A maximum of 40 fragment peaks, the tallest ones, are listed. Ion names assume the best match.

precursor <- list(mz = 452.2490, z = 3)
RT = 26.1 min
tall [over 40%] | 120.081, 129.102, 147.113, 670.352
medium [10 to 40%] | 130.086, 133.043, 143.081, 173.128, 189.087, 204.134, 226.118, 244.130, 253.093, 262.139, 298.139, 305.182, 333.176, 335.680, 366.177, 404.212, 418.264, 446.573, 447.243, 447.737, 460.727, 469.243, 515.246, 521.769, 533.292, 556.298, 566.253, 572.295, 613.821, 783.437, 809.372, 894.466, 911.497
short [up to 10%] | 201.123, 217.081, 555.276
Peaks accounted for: 147.113 = y1 +K; 204.134 = y2 +G; 305.182 = y3 +T; 418.264 = y4 +I; 533.292 = y5 +D; 670.352 = y6 +H; 335.680 = y6++; 783.437 = y7 +I; 911.497 = y8 +Q; 613.821 = y11++ +DTV; 244.130 = b2 +KD; 572.295 = b5 +TVQ; 469.243 = b8++ +IHD; 129.102 = y1-H2O; 130.086 = y1-NH3; 201.123 = y4-NH3++; 894.466 = y8-NH3; 447.243 = y8-H2O++; 447.737 = y8-NH3++; 226.118 = b2-H2O; 555.276 = b5-NH3; 460.727 = b8-NH3++; 446.573 = prec-NH3+++; 189.087 = int DT-CO; 217.081 = int DT; 253.093 = int HD; 366.177 = int IHD
Best hit: KDTVQIHDITGK (99%)
Theoretical neutral mass: 1353.7252 Da; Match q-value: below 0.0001; Species: Homo sapiens; Measured neutral mass: 1353.725 Da; Order not fixed by the main ion series: T3-V4

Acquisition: Taxon: Homo sapiens. Recorded for this sample: material: L-PRF conditioned medium; extract: conditioned medium, 3 kDa ultrafiltration. Enzyme used for proteolysis: trypsin. Instrument: LTQ Orbitrap Elite, HCD.